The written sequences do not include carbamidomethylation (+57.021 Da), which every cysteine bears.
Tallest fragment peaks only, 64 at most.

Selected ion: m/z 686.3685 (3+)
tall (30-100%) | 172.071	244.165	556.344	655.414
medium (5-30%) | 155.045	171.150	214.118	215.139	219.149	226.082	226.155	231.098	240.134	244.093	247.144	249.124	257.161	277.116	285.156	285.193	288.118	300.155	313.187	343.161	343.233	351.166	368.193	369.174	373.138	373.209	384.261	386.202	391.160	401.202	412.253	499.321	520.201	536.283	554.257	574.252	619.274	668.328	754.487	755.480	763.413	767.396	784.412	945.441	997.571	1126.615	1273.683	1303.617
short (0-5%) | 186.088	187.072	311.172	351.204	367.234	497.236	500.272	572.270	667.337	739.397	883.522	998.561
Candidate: GNITEGLVFENEVVGGVVPK - secure
Modified residues: none
Elemental formula: C92H149N23O30
Theoretical neutral mass: 2056.0841 Da
Bond coverage: 14 of 19
Organism: Pseudomonas aeruginosa
Measured neutral mass: 2056.084 Da
Fragment assignments:
- b2-NH3, 155.045
- b2, 172.071
- int(EG), 187.072
- int(VGG), 214.118
- int(IT), 215.139
- int(VF-CO), 219.149
- int(EN-H2O), 226.082
- y2-H2O, 226.155
- int(TE), 231.098
- int(EN), 244.093
- y2, 244.165
- int(VF), 247.144
- int(FE-CO), 249.124
- a3, 257.161
- int(FE), 277.116
- b3, 285.156
- int(TEG), 288.118
- int(EGL), 300.155
- int(VVGG), 313.187
- int(NEV), 343.161
- y3, 343.233
- b4-H2O, 368.193
- b4-NH3, 369.174
- int(ENE), 373.138
- b4, 386.202
- int(FEN), 391.160
- int(ITEG), 401.202
- b5-H2O, 497.236
- y5, 499.321
- int(FENE), 520.201
- b6-H2O, 554.257
- y6, 556.344
- b6, 572.270
- y7, 655.414
- b7-H2O, 667.337
- b7-NH3, 668.328
- y8, 754.487
- y15-NH3²⁺, 763.413
- b8-NH3, 767.396
- b8, 784.412
- y9, 883.522
- y10, 997.571
- y11, 1126.615
- y12, 1273.683
- b12, 1303.617

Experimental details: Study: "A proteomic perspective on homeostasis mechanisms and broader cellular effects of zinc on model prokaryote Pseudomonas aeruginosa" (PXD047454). The sample material stems from Pseudomonas aeruginosa PAO1. Enzyme used for proteolysis: trypsin. Instrument = Q Exactive.